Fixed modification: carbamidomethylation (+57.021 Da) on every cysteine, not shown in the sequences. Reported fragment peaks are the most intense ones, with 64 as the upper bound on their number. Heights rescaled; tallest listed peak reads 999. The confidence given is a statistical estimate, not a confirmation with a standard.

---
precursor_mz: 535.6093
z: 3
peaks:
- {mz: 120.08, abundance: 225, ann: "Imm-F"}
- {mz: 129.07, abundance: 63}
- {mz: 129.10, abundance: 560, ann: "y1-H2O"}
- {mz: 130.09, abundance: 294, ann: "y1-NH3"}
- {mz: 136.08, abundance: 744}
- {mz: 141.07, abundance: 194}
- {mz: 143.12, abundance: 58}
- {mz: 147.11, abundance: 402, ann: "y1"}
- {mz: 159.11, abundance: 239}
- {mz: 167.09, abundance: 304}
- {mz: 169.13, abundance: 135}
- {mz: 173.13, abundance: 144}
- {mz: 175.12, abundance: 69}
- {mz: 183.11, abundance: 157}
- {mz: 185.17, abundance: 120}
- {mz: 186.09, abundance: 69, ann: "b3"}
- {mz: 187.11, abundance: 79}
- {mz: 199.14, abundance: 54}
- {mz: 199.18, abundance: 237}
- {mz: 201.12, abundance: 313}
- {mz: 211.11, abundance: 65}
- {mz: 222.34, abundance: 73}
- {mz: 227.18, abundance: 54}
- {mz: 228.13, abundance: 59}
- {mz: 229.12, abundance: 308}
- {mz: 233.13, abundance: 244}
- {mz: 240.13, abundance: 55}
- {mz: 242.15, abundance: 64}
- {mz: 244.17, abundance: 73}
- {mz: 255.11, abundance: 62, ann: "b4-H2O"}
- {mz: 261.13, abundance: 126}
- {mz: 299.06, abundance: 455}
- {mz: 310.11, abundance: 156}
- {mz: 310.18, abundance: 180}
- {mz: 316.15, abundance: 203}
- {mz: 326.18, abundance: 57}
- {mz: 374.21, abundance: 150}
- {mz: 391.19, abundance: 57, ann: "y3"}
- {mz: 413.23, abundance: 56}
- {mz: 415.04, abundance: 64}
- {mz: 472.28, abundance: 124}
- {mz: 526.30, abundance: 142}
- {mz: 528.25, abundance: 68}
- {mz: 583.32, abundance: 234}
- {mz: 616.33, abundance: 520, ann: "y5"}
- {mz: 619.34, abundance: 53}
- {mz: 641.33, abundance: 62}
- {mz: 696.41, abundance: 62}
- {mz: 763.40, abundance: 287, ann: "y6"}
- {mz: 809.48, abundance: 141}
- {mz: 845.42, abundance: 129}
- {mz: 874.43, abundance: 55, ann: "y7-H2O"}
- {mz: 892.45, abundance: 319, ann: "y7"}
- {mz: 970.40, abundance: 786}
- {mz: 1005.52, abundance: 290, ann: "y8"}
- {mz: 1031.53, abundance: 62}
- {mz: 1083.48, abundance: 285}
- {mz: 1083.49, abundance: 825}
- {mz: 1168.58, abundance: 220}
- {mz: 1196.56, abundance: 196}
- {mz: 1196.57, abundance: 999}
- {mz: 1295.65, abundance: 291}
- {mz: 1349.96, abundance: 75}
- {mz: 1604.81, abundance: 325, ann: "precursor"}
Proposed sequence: GGASVEVIEFPKEDK (confident, 99%)
Formula: C71H113N17O25 | Calculated mass: 1603.8094 Da | Share of listed intensity explained: 26% | Cleavages seen: 7 of 14 | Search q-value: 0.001 | Precursor neutral mass: 1603.806 Da | Order not fixed by the main ion series: G1-A3, S4-V7, P11-K12, E13-D14

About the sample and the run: Sample species: Verticillium dahliae JR2. Experimental condition: strain: JR2; material: mycelium; medium: potato dextrose medium; time: 72 h growth; extract: GFP-Trap affinity pull-down. Cleavage enzyme: trypsin. Instrument used: Q Exactive HF. The peak lists were processed by MaxQuant, which moves fragments of known charge to their 1+ m/z.